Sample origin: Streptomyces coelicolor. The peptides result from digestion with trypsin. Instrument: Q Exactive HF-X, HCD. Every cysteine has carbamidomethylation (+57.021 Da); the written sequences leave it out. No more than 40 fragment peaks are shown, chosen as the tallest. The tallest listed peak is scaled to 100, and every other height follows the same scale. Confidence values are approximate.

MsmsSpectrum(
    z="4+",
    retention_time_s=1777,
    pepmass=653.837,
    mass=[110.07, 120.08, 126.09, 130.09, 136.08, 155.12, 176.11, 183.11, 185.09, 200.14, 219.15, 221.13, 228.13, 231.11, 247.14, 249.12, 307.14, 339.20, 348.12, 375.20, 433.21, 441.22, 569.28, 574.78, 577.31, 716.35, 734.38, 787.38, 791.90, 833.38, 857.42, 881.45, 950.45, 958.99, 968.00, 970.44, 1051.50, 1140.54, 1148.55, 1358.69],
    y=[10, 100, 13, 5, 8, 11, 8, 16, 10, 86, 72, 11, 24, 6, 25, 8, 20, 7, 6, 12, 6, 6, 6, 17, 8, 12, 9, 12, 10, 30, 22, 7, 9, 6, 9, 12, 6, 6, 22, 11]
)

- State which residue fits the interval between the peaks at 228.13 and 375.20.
  The observed gap, 147.07, agrees with the residue mass of phenylalanine (F), 147.07.

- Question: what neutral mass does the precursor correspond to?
  (m/z − 1.00728) × 4 = 2611.319 Da.

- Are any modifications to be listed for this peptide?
  Yes. Modification list: acetylation on K9.

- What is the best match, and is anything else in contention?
  NLFTTTPAK(+42.01)HTPLPTYAFQHER (99%)

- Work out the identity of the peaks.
  - 441.22: y3
- 569.28: y4
- 716.35: y5
- 787.38: y6
- 950.45: y7
- 1051.50: y8
- 1148.55: y9
- 574.78: y9 2+
- 1358.69: y11
- 968.00: y16 2+
- 228.13: b2
- 375.20: b3
- 958.99: y16-H2O 2+
- 200.14: a2
- 221.13: int FT-CO
- 231.11: int FT-H2O
- 249.12: int FT
- 339.20: int PAK(+42.01)
- 433.21: int PTYA
- 577.31: int PAK(+42.01)HT
- 110.07: imm. H
- 120.08: imm. F
- 126.09: imm. K(ac)-NH3
- 136.08: imm. Y

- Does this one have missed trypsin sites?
  No site was missed.

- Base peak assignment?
  Peak at m/z 120.08, assigned imm. F: the immonium ion of phenylalanine.